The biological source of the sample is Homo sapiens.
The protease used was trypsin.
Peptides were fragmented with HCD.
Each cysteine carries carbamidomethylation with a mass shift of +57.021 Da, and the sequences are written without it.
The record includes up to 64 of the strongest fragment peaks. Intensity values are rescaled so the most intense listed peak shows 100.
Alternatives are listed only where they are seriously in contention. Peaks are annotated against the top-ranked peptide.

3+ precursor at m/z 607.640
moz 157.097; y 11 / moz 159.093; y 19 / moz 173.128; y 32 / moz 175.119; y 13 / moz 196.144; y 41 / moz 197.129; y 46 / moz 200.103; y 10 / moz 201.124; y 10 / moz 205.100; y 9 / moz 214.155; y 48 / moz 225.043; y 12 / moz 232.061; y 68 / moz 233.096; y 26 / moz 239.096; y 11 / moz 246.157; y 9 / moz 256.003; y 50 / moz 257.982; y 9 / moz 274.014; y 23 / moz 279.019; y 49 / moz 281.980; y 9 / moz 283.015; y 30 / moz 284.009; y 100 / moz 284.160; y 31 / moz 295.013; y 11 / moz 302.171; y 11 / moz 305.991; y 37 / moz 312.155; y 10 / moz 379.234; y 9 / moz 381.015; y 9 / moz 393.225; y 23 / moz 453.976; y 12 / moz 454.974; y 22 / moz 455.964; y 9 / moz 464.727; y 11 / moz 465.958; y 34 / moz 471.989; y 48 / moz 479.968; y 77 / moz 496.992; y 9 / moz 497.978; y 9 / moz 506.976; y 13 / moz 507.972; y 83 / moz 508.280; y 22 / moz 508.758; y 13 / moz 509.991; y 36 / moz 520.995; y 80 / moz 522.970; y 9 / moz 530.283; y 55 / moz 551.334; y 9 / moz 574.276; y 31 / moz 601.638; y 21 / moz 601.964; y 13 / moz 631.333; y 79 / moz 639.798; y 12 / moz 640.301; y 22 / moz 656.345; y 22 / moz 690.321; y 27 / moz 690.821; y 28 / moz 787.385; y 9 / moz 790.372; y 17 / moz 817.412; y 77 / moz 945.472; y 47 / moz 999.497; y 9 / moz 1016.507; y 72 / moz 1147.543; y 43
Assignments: imm. W 159.093, y(1) 175.119, a(2) 214.155, y(2) 246.157, internal SLT-H2O 284.160, internal SLT 302.171, b(3)-NH3 312.155, y(3) 393.225, y(7)-NH3^2 464.727, y(8)^2 508.758, y(4) 530.283, y(9)^2 574.276, precursor-H2O^3 601.638, precursor-NH3^3 601.964, y(5) 631.333, y(10)^2 639.798, b(6)-H2O 656.345, y(11)^2 690.321, y(11)^2 13C 690.821, b(7)-H2O 787.385, y(6) 817.412, y(7) 945.472, y(8) 1016.507, y(9) 1147.543
Possible sequences:
- QLSLTMMAQWTHFAR | 0.99
Calculated mass: 1819.8862 Da | Cleavages seen: 11 of 14 | Source protein: Carboxylesterase 3 (CES3, Q6UWW8) | Location: 491-505 | Taxon: Homo sapiens | Order not shown by the fragments: Q1-L4